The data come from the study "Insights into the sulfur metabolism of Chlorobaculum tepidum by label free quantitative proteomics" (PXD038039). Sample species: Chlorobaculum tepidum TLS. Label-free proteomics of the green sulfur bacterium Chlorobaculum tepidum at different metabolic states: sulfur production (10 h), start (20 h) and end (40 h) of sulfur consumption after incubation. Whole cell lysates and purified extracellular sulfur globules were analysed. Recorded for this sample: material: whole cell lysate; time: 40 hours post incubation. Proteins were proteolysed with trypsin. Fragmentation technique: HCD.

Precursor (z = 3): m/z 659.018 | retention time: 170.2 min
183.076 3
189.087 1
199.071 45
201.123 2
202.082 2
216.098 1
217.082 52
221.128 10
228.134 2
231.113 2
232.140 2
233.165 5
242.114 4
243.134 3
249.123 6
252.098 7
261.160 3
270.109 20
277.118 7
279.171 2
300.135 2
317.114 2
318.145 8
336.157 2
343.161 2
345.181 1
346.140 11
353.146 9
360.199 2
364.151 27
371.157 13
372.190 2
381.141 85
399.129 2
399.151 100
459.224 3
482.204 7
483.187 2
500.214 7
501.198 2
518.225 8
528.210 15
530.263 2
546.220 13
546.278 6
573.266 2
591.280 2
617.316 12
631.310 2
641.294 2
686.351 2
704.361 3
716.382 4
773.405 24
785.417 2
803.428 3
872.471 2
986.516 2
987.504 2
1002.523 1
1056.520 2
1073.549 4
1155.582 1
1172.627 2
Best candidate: TFGGLDIVVSNVGVAWQGR
P(correct): 99%
PTMs: none; Source protein: Oxidoreductase, short-chain dehydrogenase/reductase family (CT1774, Q8KBL2); Position in protein: 516-534; Taxon: Chlorobaculum tepidum; Stretches of unproven order: T1-F2, G3-D6, G18-R19
Fragment annotation: 221.128 a2, 231.113 b2-H2O, 232.140 y2, 249.123 b2, 360.199 y3, 546.278 y4, 573.266 b6-H2O, 591.280 b6, 617.316 y5, 686.351 b7-H2O, 704.361 b7, 716.382 y6, 773.405 y7, 785.417 b8-H2O, 803.428 b8, 872.471 y8, 986.516 y9, 1056.520 y10-NH3, 1073.549 y10, 1155.582 y11-NH3, 1172.627 y11